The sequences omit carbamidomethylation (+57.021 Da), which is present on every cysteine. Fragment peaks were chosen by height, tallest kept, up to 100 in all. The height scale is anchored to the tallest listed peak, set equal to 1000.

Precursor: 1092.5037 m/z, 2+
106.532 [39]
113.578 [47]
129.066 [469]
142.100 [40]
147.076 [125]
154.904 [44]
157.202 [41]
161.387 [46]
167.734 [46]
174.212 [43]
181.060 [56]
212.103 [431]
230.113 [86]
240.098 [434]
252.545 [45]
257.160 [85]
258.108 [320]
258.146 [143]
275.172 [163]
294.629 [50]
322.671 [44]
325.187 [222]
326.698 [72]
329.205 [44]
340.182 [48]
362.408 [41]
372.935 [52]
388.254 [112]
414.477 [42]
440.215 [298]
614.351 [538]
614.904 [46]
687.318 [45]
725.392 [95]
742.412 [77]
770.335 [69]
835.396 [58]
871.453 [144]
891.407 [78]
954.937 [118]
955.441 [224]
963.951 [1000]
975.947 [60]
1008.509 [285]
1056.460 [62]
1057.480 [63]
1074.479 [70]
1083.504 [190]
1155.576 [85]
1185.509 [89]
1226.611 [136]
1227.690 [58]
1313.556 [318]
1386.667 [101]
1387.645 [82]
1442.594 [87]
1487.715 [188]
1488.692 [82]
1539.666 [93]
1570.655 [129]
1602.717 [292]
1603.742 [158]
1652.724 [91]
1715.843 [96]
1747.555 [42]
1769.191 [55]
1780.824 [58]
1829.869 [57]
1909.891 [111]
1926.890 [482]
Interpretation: (ac)-SQPNLDTCAFHEQPELQK (prob. 99%)
Error: -1.1 ppm; Bonds covered: 13 of 17
Explained peaks: 275.172 -> y(2) | 388.254 -> y(3) | 614.351 -> y(5) | 742.412 -> y(6) | 871.453 -> y(7) | 1008.509 -> y(8) | 1155.576 -> y(9) | 1226.611 -> y(10) | 1386.667 -> y(11) | 1487.715 -> y(12) | 1602.717 -> y(13) | 1829.869 -> y(15) | 1926.890 -> y(16) | 963.951 -> y(16)^2 | 258.108 -> b(2) | 1313.556 -> b(11) | 1442.594 -> b(12) | 1570.655 -> b(13) | 257.160 -> y(2)-H2O | 258.146 -> y(2)-NH3 | 725.392 -> y(6)-NH3 | 1909.891 -> y(16)-NH3 | 954.937 -> y(16)-H2O^2 | 240.098 -> b(2)-H2O | 230.113 -> a(2) | 1083.504 -> parent-H2O^2 | 212.103 -> PN internal | 325.187 -> PNL internal | 440.215 -> PNLD internal | 955.441 -> y(16)-H2O^2 M+1

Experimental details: The material is from Homo sapiens. The enzyme used for digestion was trypsin. Fragmentation method: HCD.